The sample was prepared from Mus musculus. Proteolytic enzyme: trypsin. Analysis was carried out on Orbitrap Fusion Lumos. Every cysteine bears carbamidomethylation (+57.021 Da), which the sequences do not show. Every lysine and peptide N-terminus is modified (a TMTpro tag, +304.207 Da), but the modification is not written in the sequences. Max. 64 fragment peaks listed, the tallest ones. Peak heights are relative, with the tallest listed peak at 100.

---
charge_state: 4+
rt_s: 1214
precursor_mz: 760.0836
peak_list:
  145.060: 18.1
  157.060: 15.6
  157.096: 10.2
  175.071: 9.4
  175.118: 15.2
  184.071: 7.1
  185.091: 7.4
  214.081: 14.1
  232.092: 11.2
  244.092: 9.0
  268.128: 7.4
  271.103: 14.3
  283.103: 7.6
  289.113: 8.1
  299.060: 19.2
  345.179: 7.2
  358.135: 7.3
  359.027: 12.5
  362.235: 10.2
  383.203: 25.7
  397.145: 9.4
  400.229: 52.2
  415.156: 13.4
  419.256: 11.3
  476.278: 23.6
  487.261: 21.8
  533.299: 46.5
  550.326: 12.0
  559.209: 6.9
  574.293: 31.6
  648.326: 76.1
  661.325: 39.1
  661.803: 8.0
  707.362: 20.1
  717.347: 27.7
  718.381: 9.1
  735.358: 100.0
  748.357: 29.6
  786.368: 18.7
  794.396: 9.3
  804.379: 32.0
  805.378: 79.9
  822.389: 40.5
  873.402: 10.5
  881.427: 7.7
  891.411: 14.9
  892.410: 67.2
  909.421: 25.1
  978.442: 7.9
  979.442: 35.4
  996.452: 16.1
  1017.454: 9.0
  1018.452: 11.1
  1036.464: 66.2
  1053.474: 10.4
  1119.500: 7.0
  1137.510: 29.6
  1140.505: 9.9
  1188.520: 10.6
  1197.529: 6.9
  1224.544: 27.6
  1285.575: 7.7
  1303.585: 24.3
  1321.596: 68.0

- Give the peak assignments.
  - 175.118: y1 +R
- 400.229: y4 +PGA
- 487.261: y5 +S
- 574.293: y6 +S
- 661.325: y7 +S
- 748.357: y8 +S
- 805.378: y9 +G
- 892.410: y10 +S
- 979.442: y11 +S
- 1036.464: y12 +G
- 1137.510: y13 +T
- 1224.544: y14 +S
- 1321.596: y15 +P
- 362.235: b1 +G
- 419.256: b2 +G
- 476.278: b3 +G
- 533.299: b4 +G
- 648.326: b5 +N(+0.98)
- 735.358: b6 +S
- 822.389: b7 +S
- 909.421: b8 +S
- 996.452: b9 +S
- 1053.474: b10 +G
- 1140.505: b11 +S
- 1197.529: b12 +G
- 383.203: y4-NH3
- 1018.452: y12-H2O
- 1119.500: y13-H2O
- 1303.585: y15-H2O
- 717.347: b6-H2O
- 804.379: b7-H2O
- 891.411: b8-H2O
- 978.442: b9-H2O
- 707.362: a6
- 794.396: a7
- 881.427: a8
- 145.060: int. SG
- 157.060: int. SS-H2O
- 157.096: int. SP-CO
- 175.071: int. SS
- 185.091: int. SP
- 214.081: int. SSG-H2O
- 232.092: int. SSG
- 289.113: int. SGSG

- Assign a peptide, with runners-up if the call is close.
  - GGGGN(+0.98)SSSSGSGSGSGSGSPSTGSSGSSSSPGAR (prob. 0.99)

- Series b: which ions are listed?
  b1, b2, b3, b4, b5, b6, b7, b8, b9, b10, b11 and b12.

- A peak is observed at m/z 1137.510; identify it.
  The m/z 1137.510 peak is y13, meaning the last 13 residues (TGSSGSSSSPGAR), charge 1+.